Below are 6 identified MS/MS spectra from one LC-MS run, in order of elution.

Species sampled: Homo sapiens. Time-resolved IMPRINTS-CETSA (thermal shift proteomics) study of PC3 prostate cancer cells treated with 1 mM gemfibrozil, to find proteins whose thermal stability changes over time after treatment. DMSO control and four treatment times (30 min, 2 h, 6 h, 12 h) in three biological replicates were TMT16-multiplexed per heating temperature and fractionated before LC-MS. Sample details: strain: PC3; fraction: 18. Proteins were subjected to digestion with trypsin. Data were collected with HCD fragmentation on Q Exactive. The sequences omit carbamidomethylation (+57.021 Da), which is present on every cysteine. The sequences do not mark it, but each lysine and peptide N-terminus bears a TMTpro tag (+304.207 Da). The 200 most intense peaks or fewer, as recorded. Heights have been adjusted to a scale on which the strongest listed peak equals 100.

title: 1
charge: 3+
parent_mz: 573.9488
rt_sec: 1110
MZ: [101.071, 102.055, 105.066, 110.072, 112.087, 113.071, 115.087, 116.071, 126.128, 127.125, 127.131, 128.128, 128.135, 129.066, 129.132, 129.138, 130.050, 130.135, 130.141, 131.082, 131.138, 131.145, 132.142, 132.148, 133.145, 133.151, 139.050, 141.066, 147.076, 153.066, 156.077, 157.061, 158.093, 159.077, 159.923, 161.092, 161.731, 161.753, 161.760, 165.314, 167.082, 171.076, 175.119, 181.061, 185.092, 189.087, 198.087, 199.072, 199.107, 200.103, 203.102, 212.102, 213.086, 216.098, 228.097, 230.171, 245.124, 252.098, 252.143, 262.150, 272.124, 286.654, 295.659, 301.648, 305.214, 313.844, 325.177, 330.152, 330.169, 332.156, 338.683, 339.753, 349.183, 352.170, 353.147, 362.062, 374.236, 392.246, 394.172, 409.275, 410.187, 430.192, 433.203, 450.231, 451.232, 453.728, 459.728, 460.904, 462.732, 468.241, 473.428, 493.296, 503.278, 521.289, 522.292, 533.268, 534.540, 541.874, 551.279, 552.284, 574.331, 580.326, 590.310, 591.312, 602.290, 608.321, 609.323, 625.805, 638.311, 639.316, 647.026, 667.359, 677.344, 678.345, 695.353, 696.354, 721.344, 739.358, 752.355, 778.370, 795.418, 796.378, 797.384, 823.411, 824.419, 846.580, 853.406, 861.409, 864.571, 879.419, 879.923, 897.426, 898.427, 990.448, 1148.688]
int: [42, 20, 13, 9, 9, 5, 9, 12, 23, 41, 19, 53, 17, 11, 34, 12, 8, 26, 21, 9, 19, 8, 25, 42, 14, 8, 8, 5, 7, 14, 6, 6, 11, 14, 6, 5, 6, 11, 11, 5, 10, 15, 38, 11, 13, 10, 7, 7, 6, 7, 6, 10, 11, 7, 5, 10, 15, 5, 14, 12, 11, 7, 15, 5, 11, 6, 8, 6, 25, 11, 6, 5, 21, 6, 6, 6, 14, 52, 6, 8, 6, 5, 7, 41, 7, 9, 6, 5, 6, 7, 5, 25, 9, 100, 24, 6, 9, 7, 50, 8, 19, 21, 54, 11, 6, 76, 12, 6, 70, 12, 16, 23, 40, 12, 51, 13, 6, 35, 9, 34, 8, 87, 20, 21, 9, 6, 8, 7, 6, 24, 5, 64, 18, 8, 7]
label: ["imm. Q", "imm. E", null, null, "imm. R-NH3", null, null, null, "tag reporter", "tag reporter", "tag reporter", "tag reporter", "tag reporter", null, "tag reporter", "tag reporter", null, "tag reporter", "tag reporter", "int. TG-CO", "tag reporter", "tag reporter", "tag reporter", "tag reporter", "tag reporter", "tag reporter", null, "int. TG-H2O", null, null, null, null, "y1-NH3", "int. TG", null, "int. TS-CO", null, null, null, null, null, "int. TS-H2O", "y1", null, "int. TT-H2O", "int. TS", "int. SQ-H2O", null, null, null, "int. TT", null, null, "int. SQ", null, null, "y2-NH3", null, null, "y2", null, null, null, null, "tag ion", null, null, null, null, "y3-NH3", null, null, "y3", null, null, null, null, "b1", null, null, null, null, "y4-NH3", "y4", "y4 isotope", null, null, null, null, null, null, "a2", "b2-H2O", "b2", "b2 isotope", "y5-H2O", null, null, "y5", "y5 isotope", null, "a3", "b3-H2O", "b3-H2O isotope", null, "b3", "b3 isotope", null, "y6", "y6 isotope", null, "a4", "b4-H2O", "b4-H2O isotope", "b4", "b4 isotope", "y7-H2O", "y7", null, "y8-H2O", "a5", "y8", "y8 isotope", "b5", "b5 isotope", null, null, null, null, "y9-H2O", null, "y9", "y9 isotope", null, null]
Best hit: SESSQTGTSTTSSR (99%)
Bonds covered: 13 of 13
Measured neutral mass: 1718.825 Da
Cleavage: one end was not made by the enzyme
Order taken from the database: none

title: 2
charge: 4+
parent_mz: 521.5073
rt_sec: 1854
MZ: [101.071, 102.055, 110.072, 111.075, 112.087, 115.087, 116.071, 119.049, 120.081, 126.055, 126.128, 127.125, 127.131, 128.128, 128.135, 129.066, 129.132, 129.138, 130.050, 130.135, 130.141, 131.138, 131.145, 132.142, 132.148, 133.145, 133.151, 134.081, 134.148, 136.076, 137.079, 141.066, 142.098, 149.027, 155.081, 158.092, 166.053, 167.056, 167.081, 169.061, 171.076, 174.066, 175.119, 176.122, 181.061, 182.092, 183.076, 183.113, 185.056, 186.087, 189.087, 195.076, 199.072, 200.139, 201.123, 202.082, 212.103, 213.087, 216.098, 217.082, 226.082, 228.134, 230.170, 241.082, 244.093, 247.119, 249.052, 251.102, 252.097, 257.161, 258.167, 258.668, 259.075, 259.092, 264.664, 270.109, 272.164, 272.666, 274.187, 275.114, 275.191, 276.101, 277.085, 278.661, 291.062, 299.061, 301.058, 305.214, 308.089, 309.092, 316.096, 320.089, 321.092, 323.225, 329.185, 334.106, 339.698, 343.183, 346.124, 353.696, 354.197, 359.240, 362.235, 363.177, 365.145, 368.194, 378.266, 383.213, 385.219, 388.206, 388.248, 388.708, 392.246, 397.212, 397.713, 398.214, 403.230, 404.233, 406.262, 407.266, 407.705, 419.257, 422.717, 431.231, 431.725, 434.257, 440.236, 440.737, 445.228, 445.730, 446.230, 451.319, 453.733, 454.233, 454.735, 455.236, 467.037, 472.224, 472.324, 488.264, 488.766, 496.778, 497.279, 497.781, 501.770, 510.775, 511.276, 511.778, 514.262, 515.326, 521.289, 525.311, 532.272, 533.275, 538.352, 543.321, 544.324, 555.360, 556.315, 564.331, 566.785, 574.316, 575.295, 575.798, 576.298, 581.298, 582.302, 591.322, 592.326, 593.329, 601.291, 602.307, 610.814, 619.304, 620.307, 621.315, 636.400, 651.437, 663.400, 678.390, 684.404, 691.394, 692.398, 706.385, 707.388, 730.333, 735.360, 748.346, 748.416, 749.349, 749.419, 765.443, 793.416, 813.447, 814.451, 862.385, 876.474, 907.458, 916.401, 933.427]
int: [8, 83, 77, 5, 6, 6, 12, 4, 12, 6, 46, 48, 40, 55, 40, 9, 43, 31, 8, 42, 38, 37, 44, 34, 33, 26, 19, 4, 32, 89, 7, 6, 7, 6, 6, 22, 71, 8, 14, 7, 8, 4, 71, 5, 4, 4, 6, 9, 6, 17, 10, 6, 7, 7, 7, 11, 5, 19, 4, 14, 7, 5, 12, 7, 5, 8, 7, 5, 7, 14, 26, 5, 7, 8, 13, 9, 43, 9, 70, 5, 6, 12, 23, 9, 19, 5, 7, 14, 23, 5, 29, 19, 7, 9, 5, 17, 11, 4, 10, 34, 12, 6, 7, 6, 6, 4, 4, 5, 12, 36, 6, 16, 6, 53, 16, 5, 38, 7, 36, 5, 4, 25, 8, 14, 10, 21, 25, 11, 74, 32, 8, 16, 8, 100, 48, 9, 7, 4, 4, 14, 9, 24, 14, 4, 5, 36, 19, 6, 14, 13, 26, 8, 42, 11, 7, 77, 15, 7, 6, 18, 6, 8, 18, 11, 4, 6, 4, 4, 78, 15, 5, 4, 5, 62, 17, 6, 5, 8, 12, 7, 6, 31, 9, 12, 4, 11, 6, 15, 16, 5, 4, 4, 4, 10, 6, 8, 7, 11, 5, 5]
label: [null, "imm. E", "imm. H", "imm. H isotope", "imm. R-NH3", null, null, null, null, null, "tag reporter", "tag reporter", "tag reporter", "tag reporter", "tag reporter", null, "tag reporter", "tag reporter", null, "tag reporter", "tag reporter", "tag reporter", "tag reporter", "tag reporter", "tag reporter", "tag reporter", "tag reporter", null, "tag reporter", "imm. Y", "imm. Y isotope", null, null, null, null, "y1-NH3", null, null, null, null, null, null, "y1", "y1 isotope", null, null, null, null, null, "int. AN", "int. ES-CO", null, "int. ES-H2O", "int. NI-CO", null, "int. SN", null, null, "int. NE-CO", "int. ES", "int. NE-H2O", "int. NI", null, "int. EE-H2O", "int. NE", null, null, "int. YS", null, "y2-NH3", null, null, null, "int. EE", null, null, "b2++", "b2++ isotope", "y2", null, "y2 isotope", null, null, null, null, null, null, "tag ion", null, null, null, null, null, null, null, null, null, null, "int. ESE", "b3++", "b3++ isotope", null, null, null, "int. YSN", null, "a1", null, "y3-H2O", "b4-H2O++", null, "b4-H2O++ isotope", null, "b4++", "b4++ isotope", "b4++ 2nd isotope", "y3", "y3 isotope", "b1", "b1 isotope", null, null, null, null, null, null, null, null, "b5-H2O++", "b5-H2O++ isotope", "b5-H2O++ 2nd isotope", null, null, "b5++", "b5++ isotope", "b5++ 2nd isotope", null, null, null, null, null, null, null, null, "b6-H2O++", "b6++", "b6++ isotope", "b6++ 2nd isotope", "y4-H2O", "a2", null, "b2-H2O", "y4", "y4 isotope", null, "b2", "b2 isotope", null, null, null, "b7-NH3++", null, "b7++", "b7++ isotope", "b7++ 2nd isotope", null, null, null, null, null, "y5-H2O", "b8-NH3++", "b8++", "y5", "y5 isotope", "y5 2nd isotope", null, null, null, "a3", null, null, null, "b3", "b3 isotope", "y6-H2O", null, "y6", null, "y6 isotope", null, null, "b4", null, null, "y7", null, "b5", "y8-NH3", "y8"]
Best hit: THYSNIEANESEEVR via the M+1 peak (99%)
Bonds covered: 14 of 14
Measured neutral mass: 2082.000 Da (M+1 peak)
Order taken from the database: none

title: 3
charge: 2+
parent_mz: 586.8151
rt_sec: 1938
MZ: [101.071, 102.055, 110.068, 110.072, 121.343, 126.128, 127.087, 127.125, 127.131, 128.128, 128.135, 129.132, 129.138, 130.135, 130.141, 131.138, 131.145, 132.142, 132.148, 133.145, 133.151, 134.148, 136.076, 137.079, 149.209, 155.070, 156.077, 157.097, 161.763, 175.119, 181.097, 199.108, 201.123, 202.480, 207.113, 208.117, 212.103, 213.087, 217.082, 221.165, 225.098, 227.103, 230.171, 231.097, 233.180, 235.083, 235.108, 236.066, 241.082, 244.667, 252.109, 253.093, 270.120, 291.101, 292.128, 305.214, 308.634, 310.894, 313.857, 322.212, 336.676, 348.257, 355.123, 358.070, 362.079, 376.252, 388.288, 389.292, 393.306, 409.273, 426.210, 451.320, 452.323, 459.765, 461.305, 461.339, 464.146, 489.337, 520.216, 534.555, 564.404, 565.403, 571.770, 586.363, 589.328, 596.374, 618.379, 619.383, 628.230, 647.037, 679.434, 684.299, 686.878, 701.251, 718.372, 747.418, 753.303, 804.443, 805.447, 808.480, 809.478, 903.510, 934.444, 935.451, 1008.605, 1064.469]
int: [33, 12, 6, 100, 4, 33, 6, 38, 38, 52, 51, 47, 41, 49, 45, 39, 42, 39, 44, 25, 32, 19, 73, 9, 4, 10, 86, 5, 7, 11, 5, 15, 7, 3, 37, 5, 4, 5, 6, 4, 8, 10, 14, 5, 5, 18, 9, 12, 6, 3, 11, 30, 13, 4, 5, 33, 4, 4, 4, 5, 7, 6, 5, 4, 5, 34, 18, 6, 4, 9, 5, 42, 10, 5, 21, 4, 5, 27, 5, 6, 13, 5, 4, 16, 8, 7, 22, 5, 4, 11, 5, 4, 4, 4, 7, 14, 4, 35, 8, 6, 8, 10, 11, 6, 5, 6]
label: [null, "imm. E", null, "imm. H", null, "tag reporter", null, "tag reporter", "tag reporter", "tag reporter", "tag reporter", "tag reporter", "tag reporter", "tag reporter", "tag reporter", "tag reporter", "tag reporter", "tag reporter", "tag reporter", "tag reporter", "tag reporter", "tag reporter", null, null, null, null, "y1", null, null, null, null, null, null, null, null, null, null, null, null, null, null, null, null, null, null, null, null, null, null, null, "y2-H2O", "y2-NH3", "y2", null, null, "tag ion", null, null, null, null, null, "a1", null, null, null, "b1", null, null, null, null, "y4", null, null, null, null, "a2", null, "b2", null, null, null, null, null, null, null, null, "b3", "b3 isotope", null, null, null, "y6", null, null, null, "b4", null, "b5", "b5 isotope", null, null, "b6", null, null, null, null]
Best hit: AIEEGVNH (99%)
Bonds covered: 7 of 7
Measured neutral mass: 1171.616 Da
Cleavage: one end was not made by the enzyme
Order taken from the database: none

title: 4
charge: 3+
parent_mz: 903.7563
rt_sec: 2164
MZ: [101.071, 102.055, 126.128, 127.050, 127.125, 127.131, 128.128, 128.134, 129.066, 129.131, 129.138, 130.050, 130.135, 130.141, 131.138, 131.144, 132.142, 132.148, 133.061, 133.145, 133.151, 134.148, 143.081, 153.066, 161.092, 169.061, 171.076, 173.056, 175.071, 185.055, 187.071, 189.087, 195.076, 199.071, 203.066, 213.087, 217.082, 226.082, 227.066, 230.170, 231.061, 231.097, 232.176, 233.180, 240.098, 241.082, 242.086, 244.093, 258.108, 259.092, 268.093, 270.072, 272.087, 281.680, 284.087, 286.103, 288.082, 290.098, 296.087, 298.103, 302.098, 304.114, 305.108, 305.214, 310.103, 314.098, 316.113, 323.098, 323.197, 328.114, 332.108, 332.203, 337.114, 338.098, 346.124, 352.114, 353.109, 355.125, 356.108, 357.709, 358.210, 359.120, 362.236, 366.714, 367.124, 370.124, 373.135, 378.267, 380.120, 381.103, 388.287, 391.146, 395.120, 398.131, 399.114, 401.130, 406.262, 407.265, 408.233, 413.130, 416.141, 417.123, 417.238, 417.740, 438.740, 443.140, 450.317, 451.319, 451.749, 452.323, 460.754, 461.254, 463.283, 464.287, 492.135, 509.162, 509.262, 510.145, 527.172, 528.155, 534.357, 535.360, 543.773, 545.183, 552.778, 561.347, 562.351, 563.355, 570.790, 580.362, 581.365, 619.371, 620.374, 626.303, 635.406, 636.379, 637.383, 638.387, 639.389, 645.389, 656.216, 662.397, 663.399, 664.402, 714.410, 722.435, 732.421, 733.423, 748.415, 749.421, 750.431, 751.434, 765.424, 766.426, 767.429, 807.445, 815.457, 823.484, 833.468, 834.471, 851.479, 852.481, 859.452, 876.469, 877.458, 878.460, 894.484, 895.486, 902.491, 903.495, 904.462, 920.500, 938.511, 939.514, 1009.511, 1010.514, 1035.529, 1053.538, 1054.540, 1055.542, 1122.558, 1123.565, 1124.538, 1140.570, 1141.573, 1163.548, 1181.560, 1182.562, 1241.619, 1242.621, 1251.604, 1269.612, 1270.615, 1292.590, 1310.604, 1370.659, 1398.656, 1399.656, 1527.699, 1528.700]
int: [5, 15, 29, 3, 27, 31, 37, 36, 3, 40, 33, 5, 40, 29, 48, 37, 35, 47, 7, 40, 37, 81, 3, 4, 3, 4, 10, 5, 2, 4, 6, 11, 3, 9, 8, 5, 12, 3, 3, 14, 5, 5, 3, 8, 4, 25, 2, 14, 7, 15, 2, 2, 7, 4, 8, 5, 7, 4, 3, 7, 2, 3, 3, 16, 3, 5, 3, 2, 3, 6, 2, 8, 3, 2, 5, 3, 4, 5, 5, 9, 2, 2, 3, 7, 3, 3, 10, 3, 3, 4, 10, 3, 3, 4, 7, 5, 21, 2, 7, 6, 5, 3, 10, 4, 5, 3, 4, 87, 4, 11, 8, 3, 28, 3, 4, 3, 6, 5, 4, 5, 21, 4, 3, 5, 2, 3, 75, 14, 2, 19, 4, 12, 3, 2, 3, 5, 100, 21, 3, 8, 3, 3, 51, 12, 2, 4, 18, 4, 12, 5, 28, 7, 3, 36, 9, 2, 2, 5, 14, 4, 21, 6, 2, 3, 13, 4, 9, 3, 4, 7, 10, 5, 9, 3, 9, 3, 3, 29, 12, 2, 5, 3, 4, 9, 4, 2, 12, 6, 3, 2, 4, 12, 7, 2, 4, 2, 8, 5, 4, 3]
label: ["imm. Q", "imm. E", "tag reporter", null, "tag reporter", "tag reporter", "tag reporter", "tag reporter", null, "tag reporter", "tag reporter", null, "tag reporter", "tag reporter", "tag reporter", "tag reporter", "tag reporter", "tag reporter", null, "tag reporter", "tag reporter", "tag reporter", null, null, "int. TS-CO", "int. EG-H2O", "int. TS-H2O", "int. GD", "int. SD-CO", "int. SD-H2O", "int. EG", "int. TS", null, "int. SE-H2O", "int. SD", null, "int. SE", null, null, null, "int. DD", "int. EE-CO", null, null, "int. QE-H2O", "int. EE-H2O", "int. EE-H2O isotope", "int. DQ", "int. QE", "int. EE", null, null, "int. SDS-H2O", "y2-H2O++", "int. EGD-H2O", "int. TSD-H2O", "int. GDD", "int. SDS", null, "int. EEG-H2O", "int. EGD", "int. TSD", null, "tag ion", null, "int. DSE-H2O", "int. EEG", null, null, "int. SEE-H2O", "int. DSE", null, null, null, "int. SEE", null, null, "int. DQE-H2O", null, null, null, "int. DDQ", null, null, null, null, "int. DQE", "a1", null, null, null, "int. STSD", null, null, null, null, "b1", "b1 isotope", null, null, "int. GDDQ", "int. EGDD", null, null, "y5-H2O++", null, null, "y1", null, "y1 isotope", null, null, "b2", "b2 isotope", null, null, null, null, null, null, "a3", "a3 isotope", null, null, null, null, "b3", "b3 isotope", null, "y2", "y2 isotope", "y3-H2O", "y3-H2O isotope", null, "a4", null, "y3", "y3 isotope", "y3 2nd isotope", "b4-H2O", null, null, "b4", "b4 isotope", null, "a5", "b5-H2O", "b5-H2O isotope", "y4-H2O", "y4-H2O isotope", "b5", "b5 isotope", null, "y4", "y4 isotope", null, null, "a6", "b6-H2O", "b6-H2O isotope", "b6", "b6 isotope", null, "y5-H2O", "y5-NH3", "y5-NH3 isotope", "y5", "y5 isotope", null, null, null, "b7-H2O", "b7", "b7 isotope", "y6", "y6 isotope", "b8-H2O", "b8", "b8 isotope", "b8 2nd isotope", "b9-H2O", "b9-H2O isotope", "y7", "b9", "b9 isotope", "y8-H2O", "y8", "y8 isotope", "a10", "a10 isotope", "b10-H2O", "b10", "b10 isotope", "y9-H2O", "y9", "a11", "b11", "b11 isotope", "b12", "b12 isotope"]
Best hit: TGVTSTSDSEEEGDDQEGEK via the M+1 peak (99%)
Bonds covered: 19 of 19
Measured neutral mass: 2708.247 Da (M+1 peak)
Order taken from the database: none

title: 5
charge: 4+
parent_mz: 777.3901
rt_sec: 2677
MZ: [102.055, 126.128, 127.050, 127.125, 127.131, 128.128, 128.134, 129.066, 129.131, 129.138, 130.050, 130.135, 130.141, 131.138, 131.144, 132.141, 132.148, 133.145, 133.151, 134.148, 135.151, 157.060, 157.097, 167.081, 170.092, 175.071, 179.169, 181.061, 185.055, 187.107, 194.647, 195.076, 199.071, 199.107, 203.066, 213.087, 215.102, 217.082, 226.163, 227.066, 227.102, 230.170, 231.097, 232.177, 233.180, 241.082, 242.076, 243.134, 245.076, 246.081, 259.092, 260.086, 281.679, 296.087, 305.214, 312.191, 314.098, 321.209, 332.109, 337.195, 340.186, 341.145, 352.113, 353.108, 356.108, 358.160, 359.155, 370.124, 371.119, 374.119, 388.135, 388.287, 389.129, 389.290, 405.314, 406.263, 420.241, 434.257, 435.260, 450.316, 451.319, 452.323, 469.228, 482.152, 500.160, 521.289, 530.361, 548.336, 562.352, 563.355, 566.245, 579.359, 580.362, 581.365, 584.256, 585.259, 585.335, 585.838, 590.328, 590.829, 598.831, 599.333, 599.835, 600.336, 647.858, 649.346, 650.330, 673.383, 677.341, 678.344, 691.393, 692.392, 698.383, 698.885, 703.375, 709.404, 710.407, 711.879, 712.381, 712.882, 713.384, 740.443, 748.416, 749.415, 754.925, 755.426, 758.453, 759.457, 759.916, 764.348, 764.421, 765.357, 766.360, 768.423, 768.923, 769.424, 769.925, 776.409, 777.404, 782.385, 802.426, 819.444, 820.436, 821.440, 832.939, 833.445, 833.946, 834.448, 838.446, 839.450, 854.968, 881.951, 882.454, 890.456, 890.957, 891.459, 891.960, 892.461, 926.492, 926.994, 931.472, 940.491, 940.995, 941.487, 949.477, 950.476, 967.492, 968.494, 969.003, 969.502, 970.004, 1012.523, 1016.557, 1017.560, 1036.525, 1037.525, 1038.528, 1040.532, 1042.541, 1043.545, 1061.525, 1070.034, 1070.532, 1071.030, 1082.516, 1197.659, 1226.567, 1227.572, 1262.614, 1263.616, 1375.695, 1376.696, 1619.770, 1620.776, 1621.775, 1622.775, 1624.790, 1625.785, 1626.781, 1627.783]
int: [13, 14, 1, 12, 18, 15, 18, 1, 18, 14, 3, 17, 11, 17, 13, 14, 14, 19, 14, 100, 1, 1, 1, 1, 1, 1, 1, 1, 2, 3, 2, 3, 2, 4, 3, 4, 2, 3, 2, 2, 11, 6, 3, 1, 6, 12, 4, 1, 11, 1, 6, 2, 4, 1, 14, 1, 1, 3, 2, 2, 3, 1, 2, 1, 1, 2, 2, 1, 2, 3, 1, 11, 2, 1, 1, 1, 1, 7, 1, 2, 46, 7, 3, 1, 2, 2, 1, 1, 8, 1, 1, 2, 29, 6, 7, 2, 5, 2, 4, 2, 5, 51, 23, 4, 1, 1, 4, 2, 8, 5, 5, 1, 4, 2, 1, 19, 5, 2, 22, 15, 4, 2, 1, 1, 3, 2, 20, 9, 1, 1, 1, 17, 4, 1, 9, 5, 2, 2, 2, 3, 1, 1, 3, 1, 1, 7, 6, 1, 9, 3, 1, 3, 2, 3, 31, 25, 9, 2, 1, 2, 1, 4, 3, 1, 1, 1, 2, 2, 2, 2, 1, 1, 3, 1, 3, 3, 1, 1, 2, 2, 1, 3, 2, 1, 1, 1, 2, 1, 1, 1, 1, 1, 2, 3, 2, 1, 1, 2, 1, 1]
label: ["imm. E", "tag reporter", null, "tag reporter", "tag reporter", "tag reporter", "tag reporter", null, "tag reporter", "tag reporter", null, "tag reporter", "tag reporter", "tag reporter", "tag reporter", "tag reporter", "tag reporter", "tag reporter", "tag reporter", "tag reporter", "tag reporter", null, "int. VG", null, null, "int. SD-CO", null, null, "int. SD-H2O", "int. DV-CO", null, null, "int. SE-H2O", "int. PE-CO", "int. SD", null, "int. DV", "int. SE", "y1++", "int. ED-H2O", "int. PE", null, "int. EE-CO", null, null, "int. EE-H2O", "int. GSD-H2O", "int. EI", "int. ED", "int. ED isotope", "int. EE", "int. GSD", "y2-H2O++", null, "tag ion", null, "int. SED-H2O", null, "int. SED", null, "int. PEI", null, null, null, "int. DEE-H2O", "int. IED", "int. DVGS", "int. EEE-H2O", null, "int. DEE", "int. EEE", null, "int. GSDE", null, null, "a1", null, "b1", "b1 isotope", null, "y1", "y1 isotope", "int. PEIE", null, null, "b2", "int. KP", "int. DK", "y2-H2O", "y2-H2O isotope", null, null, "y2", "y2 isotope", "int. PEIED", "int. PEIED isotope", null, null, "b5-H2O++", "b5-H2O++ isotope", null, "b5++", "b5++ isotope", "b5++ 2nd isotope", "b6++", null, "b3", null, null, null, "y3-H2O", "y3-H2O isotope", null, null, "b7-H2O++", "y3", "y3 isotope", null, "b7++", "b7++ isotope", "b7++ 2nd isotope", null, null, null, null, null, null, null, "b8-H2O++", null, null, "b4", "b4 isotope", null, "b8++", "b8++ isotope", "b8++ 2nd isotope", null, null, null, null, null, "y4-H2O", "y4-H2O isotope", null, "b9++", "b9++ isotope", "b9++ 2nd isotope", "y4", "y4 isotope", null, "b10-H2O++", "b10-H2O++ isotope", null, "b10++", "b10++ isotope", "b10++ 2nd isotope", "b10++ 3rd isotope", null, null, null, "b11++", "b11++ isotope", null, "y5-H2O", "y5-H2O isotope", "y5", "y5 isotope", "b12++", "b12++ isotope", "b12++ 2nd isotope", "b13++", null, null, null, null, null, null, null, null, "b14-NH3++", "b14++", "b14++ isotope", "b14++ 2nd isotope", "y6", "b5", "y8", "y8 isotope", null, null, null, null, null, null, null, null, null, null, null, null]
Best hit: ESEDKPEIEDVGSDEEEEK via the M+1 peak (99%)
Bonds covered: 18 of 18
Measured neutral mass: 3105.531 Da (M+1 peak)
Order taken from the database: none

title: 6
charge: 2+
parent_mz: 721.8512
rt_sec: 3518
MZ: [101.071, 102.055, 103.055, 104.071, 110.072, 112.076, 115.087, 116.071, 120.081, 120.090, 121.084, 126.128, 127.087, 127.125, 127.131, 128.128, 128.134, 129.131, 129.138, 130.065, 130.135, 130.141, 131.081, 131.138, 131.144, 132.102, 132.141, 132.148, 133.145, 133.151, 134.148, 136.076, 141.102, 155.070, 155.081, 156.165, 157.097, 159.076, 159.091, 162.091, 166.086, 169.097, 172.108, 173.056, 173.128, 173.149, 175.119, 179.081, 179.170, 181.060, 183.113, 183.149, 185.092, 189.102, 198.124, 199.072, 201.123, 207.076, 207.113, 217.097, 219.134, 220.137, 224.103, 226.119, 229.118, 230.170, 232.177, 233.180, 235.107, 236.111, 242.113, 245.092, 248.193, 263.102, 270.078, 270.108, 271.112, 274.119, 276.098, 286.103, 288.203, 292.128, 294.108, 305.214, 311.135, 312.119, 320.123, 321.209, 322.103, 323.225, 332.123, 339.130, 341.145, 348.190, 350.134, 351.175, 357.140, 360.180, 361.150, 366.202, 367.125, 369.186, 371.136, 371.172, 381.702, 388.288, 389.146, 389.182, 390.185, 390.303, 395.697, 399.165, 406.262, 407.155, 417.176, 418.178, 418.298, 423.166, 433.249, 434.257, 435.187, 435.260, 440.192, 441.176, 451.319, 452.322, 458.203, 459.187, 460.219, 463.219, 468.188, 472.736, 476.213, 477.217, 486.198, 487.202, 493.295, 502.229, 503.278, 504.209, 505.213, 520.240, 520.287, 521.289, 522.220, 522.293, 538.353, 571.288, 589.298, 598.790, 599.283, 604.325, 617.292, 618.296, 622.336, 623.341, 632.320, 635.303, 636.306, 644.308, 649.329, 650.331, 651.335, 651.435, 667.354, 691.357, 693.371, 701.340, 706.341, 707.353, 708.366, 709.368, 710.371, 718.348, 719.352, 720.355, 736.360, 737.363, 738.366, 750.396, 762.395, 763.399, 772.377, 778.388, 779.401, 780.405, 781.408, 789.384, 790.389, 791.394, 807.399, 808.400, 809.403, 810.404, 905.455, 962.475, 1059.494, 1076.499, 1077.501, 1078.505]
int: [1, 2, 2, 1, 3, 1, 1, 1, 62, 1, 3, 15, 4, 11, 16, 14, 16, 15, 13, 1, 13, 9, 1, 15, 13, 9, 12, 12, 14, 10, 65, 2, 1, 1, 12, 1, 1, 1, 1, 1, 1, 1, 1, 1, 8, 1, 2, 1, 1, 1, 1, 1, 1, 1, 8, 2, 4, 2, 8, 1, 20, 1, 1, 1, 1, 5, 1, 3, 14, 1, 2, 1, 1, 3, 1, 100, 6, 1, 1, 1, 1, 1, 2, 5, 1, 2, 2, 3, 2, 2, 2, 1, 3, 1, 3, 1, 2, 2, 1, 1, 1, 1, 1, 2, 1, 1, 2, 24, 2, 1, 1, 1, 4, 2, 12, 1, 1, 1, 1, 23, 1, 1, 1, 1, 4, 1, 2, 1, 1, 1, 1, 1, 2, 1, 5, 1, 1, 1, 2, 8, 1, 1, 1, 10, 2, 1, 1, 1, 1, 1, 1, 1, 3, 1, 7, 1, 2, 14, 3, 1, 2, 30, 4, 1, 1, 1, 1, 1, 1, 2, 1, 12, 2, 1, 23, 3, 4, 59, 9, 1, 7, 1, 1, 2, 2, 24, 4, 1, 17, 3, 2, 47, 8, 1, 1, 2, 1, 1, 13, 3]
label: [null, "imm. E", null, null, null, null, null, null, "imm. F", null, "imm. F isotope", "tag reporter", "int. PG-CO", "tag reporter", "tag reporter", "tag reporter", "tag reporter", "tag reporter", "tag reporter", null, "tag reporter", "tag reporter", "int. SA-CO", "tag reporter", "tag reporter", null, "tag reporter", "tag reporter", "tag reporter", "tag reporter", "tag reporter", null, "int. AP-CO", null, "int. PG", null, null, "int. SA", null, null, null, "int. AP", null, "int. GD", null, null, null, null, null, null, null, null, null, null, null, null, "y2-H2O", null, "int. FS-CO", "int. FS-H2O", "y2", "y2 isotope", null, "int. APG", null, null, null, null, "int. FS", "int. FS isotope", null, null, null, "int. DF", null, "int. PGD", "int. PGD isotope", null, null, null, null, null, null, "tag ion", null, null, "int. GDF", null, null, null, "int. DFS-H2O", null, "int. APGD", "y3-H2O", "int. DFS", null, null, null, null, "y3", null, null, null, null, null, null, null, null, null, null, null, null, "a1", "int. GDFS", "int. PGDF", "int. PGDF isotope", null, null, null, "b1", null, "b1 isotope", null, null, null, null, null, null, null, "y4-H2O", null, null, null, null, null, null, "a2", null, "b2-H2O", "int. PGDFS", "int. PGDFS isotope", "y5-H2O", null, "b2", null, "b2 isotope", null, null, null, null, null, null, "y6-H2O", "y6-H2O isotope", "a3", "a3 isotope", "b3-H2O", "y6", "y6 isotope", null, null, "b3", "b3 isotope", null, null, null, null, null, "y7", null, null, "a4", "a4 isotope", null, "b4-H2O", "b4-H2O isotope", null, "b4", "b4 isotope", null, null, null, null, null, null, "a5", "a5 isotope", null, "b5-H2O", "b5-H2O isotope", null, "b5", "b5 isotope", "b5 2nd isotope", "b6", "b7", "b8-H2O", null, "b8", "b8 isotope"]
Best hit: ESESAPGDFSL (99%)
Bonds covered: 9 of 10
Measured neutral mass: 1441.688 Da
Cleavage: one end was not made by the enzyme
Order taken from the database: S10-L11